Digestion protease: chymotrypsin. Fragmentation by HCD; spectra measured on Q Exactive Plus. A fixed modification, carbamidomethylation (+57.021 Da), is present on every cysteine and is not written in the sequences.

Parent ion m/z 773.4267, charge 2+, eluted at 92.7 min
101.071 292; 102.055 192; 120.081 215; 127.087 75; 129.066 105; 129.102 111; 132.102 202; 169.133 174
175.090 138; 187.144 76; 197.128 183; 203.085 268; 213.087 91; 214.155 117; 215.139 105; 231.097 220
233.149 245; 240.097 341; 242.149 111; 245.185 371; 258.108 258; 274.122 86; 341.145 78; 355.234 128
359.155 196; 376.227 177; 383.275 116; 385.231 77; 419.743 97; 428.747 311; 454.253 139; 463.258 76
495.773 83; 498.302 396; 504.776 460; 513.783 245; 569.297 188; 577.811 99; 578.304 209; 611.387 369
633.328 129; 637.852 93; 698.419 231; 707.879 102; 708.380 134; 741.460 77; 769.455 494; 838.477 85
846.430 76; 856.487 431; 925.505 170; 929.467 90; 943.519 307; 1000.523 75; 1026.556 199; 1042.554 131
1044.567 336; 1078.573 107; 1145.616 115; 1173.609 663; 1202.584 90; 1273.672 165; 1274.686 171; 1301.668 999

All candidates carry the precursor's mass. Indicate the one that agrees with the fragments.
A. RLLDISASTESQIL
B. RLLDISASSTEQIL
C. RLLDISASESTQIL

Final answer: B, RLLDISASSTEQIL.

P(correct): 0.99
Fragment ions: y1 = 132.102, y2 = 245.185, b3 = 383.275, b4 = 498.302, b5 = 611.387, b6 = 698.419, b7 = 769.455, b7 2+ = 385.231, b8 = 856.487, b8 2+ = 428.747, b9 = 943.519, b10 = 1044.567, b11 = 1173.609, b12 = 1301.668, b13 2+ = 707.879, y3-H2O = 355.234, b7-H2O 2+ = 376.227, b8-H2O = 838.477, b8-H2O 2+ = 419.743, b9-H2O = 925.505, b9-H2O 2+ = 463.258, b10-H2O = 1026.556, b10-H2O 2+ = 513.783, b11-H2O 2+ = 578.304, a7 = 741.460, a11 = 1145.616, a12 = 1273.672, internal TE-H2O = 213.087, internal QI-CO = 214.155, internal TE = 231.097, internal EQ-H2O = 240.097, internal QI = 242.149, internal EQ = 258.108, internal TEQ-H2O = 341.145, internal TEQ = 359.155, imm(Q) = 101.071, imm(E) = 102.055, b13 2+ isotope = 708.380, a12 isotope = 1274.686